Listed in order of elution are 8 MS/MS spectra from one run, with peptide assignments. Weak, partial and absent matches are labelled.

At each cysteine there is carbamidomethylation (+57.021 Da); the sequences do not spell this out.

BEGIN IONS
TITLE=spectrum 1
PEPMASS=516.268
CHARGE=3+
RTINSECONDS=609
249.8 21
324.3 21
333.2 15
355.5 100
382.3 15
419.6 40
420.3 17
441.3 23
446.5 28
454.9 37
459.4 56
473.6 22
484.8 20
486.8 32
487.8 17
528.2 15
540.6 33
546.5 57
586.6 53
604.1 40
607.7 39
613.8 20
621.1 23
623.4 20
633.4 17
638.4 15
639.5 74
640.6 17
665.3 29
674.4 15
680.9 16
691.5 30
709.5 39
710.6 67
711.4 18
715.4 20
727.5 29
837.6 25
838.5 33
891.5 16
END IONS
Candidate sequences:
1. E[Dehydrated]KAEAQAQYSAAVAK, doubtful
2. EKAE[Dehydrated]AQAQYSAAVAK, doubtful
Localization is not certain.
Precursor neutral mass: 1545.782 Da
Peaks accounted for for the leading candidate:
m/z 355.5: y7^2+
m/z 639.5: b6
m/z 710.6: b7
m/z 546.5: y6
m/z 459.4: y5
m/z 419.6: y8^2+
m/z 709.5: y7
m/z 454.9: y9^2+
m/z 838.5: b8
m/z 665.3: b13^2+
m/z 837.6: y8
m/z 441.3: y5-H2O
m/z 711.4: b7 13C
m/z 640.6: b6 13C
m/z 891.5: y9-NH3

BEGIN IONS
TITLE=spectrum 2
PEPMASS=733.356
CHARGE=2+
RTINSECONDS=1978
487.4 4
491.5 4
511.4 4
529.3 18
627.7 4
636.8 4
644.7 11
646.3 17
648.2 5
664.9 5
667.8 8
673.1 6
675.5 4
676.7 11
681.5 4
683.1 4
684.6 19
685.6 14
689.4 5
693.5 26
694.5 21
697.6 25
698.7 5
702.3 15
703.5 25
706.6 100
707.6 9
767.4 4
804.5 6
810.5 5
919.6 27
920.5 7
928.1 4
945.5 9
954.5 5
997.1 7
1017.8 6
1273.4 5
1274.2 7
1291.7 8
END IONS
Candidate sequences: not identified
Precursor neutral mass: 1464.697 Da

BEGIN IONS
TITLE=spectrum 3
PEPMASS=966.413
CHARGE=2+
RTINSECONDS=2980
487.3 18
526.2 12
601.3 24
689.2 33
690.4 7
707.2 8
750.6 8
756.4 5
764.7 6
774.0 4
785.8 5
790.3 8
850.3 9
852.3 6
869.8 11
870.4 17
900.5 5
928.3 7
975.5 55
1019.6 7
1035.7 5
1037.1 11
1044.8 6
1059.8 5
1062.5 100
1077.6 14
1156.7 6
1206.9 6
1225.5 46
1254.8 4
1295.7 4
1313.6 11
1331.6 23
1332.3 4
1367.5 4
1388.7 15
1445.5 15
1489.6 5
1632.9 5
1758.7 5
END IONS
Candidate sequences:
1. [Formyl]-NNEGTYYSPNYNPQSR, fairly confident
Intensity explained: 71%
Bonds covered: 8 of 15
Source protein: Ceruloplasmin (CP, P00450)
Species: Homo sapiens
Precursor neutral mass: 1930.811 Da
Peaks accounted for:
m/z 1062.5: y9
m/z 975.5: y8
m/z 1225.5: y10
m/z 689.2: b6-H2O
m/z 601.3: y5
m/z 1331.6: b11
m/z 487.3: y4
m/z 870.4: b7
m/z 1445.5: b12
m/z 1388.7: y11
m/z 526.2: b5-H2O
m/z 1313.6: b11-H2O
m/z 707.2: b6
m/z 852.3: b7-H2O
m/z 1489.6: y12
m/z 774.0: y13^2+

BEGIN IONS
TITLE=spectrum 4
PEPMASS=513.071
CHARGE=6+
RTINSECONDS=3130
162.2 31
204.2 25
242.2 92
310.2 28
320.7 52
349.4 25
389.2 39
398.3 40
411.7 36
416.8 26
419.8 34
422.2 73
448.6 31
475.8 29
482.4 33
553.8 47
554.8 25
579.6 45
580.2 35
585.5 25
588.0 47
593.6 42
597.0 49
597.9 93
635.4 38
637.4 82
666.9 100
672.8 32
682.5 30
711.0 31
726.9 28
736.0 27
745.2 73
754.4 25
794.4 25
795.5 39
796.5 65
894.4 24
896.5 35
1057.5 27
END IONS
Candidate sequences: unassigned
Precursor neutral mass: 3072.382 Da

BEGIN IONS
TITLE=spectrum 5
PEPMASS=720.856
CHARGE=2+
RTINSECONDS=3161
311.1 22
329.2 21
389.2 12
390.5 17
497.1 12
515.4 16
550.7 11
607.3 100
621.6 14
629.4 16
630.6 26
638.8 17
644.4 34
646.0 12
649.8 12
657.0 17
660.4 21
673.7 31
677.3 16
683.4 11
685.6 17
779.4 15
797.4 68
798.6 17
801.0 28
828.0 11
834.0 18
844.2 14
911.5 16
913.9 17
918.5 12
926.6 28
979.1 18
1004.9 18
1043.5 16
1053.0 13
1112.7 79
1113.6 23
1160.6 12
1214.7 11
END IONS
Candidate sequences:
1. [Formyl]-YHWEHTGLTLR, leaning
Precursor neutral mass: 1439.697 Da
Peaks accounted for:
m/z 1112.7: y9
m/z 797.4: y7
m/z 644.4: b4
m/z 926.6: y8
m/z 1113.6: y9 13C
m/z 329.2: b2
m/z 660.4: y6
m/z 515.4: b3
m/z 911.5: a7

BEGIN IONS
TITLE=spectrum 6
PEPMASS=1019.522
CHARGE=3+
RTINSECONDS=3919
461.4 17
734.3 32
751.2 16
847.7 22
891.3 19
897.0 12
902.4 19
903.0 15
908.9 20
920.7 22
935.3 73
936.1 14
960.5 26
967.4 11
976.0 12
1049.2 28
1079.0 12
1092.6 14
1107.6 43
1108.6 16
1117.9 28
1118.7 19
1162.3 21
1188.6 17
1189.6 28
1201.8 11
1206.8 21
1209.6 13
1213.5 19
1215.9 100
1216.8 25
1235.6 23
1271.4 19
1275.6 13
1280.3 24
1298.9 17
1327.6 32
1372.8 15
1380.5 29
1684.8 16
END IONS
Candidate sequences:
1. [Formyl]-NGVAQEPVHLDSPAIKHQFLLTGDTQGR, tentative
Precursor neutral mass: 3055.544 Da
Peaks accounted for:
m/z 1215.9: y22^2+
m/z 935.3: y17^2+
m/z 1107.6: y10
m/z 734.3: y7
m/z 1049.2: y19^2+ or b19^2+
m/z 1117.9: y20^2+
m/z 960.5: y9 or b9
m/z 1280.3: y23^2+
m/z 1235.6: y11
m/z 847.7: y8
m/z 1162.3: b21^2+
m/z 1206.8: y22-H2O^2+
m/z 1271.4: y23-H2O^2+
m/z 902.4: b17-H2O^2+
m/z 1298.9: b24^2+
m/z 461.4: y4
m/z 1188.6: b11
m/z 1684.8: b16 or y15
m/z 1108.6: y10 13C
m/z 751.2: y13^2+
m/z 1372.8: y12 or b13
m/z 1275.6: b12
m/z 976.0: b18^2+

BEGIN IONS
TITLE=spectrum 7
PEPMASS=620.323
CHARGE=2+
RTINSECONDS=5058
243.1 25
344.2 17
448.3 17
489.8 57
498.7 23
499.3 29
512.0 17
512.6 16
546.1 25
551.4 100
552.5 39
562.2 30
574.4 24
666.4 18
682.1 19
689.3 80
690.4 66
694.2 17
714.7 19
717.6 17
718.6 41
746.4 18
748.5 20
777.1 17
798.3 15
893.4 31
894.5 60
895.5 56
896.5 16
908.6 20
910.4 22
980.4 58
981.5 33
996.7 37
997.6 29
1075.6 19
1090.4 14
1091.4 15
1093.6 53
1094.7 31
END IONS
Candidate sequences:
1. [Formyl]-FRIEDGFSLK, leaning
Precursor neutral mass: 1238.631 Da
Peaks accounted for:
m/z 551.4: y5
m/z 689.3: b5
m/z 980.4: b8
m/z 1093.6: b9
m/z 552.5: y5 13C
m/z 981.5: b8 13C
m/z 893.4: b7
m/z 1094.7: b9 13C
m/z 574.4: b4
m/z 908.6: y8
m/z 1075.6: b9-H2O
m/z 666.4: y6
m/z 746.4: b6

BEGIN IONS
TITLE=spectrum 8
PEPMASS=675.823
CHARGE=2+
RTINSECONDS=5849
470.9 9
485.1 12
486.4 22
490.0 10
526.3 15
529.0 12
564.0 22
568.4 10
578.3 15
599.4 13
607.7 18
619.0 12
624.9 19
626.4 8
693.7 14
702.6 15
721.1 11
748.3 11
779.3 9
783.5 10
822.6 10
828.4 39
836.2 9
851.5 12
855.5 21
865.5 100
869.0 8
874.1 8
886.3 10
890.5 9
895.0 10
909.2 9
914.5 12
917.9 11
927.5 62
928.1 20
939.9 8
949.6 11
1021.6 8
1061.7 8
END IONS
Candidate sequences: unknown
Precursor neutral mass: 1349.631 Da

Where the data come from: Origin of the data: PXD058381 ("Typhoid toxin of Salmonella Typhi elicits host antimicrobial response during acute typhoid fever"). The sample was prepared from Homo sapiens. Plasma immunodepleted of 14 abundant proteins (MARS-14), acetone precipitated, S-Trap trypsin digestion; nanoLC (125 min gradient, C18) on Orbitrap Elite, label-free quantification with MaxQuant. Conditions of this sample: material: blood plasma, immunodepleted of 14 abundant proteins. Protein cleavage by trypsin. MS instrument: LTQ Orbitrap Elite | fragmentation: CID. MS2 resolution: low (0.5 m/z tolerance).